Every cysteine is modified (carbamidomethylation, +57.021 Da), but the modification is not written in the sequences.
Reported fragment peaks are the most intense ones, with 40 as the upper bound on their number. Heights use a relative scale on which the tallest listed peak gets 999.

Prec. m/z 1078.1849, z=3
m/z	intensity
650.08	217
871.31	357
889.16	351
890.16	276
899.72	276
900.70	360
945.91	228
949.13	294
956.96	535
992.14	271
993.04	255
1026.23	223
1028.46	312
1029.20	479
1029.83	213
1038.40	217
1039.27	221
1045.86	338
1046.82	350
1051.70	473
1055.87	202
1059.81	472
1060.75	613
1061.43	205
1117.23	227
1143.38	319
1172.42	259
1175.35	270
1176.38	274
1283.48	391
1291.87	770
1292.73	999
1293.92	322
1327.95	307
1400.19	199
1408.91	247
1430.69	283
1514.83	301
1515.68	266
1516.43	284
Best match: FPQNYPNSPPTVTFTSEIWHPNVYPDGK - probable, 90%
PTMs: none
Calculated mass: 3231.5302 Da
Bonds covered: 7 of 27
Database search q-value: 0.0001
Order not shown by the fragments: P2-Q3, N4-Y5, P6-S8, T11-H20, P21-V23, Y24-K28
Annotation: 1029.20 = y27+++, 1045.86 = y18++, 1143.38 = y20++, 1028.46 = b9-NH3+, 1327.95 = b23++, 1430.69 = y25++, 1172.42 = b20++, 650.08 = b5+, 1400.19 = b24-H2O++

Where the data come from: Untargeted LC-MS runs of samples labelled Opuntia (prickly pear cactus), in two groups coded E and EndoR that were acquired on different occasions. Enzymatic digestion was performed using trypsin. Ions fragmented via CID. Fragments were measured at unit resolution, so match them within 0.5 m/z.